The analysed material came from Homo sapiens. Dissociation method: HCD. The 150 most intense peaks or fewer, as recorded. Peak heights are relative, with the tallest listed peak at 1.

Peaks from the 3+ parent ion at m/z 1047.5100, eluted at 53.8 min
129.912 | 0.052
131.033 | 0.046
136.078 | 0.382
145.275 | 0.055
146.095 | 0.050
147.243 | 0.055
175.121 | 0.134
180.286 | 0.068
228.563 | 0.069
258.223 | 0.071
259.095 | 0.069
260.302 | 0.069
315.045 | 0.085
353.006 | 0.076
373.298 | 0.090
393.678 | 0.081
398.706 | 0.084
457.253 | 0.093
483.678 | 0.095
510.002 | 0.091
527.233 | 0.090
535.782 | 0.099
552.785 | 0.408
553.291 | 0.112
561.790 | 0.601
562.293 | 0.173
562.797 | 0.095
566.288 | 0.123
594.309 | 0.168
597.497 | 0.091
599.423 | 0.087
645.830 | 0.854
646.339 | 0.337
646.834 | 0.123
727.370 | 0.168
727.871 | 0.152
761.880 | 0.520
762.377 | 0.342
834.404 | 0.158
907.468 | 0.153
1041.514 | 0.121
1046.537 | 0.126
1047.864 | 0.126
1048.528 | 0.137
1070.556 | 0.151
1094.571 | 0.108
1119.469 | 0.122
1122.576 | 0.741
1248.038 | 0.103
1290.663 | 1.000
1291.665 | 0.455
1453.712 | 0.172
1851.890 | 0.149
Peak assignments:
ion	m/z
y3 +FYK	457.253
y4 +H	594.309
b4	566.288
b7 +PML	907.468
b9 +SQ	1122.576
b9^2+	561.790
b11 +PA	1290.663
b11^2+	645.830
b12 +Y	1453.712
b12^2+	727.370
b9-18^2+	552.785
b13-18^2+	761.880
a9	1094.571
parent-18^3+	1041.514
imm Y	136.078
b9-18^2+ isotope	553.291
b9^2+ isotope	562.293
b9^2+ 2nd isotope	562.797
b12^2+ isotope	727.871
b13-18^2+ isotope	762.377
b11 isotope	1291.665
Hits:
  (ac)-MHVRPMLSQPAYSFYPEDEILHFYK, highly likely
Formula: C147H210N34O39S2
Error: +4.6 ppm
Explained intensity: 68%
Bonds covered: 7 of 24
Organism: Homo sapiens
Neutral mass: 3139.508 Da
Order taken from the database: M1-R4, P5-L7, S8-Q9, P10-A11, S13-L21, F23-K25